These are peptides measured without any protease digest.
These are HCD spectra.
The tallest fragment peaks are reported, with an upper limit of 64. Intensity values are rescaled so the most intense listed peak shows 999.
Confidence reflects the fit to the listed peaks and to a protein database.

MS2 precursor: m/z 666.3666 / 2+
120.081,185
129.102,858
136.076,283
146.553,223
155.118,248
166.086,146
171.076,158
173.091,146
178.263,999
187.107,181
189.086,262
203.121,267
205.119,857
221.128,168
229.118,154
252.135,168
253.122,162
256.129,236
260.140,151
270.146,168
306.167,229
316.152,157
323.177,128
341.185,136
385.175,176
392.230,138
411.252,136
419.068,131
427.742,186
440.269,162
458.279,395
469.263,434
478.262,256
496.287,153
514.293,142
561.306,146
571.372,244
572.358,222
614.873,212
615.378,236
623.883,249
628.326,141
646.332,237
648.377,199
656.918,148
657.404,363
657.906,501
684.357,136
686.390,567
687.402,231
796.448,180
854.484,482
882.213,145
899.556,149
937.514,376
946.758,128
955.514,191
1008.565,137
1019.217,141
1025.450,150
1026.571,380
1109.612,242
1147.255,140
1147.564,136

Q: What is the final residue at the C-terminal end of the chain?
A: Valine, written V.

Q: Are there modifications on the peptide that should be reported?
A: No.

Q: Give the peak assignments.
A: 205.119 (y2 +SV), 306.167 (y3 +T), 646.332 (y7), 458.279 (b4), 571.372 (b5 +I), 686.390 (b6 +D), 392.230 (b7(2+) +P), 854.484 (b8 +A), 427.742 (b8(2+)), 955.514 (b9 +T), 478.262 (b9(2+)), 1026.571 (b10 +A), 187.107 (y2-18), 628.326 (y7-18), 440.269 (b4-18), 937.514 (b9-18), 469.263 (b9-18(2+)), 1008.565 (b10-18), 1109.612 (b11-18), 203.121 (a2), 252.135 (internal PAT-18), 270.146 (internal PAT), 341.185 (internal PATA), 385.175 (internal DPAT)

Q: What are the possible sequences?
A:
1) VMKVIDPATATSV (firm, 99%)

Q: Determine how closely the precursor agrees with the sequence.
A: Since the calculated m/z is 666.3656, the error works out to +1.5 ppm.

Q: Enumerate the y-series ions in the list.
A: y2, y3 and y7.